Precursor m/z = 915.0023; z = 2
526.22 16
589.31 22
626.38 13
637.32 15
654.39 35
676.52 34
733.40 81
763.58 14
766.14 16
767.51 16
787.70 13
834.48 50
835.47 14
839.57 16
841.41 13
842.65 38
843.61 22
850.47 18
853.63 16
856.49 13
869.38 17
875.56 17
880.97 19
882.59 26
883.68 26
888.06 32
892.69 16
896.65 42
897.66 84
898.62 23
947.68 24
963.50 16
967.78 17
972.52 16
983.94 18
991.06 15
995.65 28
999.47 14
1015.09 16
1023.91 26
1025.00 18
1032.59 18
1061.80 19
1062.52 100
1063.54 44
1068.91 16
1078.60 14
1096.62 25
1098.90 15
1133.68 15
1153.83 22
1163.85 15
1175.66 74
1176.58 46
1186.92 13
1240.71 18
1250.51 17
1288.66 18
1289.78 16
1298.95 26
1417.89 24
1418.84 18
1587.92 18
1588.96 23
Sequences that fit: {"IQGIEIIDLTGSGGNTLK": 0.99}
PTMs: none
Formula: C79H137N21O28
Monoisotopic mass: 1827.9942 Da
Precursor error: -2.3 ppm
Neutral mass: 1827.990 Da
Order taken from the database: I1-Q2, G13-K18
Assigned peaks: y6+ (589.31) | a6+ (626.38) | b6-NH3+ (637.32) | b6+ (654.39) | y7+ (676.52) | y8+ (733.40) | y15++ (766.14) | b7+ (767.51) | y9+ (834.48) | y9+ 13C (835.47) | b8+ (882.59) | y10+ (947.68) | b9+ (995.65) | y11+ (1062.52) | y11+ 13C (1063.54) | b10-H2O+ (1078.60) | b10+ (1096.62) | b11+ (1153.83) | y12+ (1175.66) | y12+ 13C (1176.58) | b12+ (1240.71) | y13+ (1288.66) | y13+ 13C (1289.78) | y14+ (1417.89) | y14+ 13C (1418.84) | y16+ (1587.92)

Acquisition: Organisms in this study: Bathymodiolus thermophilus and Bathymodiolus azoricus. The sample: material: gill tissue. Proteins were cut into peptides with trypsin. The fragment scans are low resolution (about ±0.5 m/z).